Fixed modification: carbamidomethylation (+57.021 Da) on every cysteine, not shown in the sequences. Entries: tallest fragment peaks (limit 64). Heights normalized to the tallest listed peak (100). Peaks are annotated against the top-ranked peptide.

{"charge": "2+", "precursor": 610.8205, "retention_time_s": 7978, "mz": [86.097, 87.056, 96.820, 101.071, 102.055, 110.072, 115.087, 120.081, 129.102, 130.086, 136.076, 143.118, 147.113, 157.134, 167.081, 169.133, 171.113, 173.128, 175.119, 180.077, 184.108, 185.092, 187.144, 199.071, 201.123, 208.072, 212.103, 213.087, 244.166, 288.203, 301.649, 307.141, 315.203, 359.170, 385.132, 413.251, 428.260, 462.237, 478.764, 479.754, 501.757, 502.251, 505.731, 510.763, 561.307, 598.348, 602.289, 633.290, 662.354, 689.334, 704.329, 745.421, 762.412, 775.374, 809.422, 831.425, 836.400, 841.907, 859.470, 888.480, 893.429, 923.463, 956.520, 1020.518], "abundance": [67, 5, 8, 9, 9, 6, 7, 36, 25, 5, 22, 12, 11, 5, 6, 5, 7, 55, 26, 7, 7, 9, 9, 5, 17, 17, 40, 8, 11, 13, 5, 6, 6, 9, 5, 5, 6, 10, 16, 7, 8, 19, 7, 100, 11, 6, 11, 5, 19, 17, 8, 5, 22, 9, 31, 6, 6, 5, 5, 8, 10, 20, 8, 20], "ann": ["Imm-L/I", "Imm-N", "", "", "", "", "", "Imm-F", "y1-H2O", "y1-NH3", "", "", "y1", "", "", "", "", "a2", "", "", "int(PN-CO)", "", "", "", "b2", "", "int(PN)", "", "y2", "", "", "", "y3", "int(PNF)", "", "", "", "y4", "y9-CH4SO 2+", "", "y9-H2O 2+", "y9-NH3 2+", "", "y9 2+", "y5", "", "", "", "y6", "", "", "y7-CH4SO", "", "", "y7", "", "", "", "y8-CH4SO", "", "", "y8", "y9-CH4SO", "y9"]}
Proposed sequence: SIPNFTVM[+15.9949]APK
Chance of being right: 99%
Modified residues: oxidation on M8
Formula: C55H89N13O16S
Calculated monoisotopic mass: 1219.6271 Da
Precursor error: -0.5 ppm
Bonds covered: 9 of 10
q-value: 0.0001
Probably mixed in: DPDGFWGEAAR (2+, m/z 610.77): y1 175.119 | b2 213.087 | b4 385.132 | y6 689.334 | y7 836.400 | y8 893.429

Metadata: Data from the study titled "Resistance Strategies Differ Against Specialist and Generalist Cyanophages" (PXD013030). The sample: organism: Synechococcus; treatment: uninfected. Digestion protease: trypsin. MS instrument: Q Exactive | fragmentation: HCD.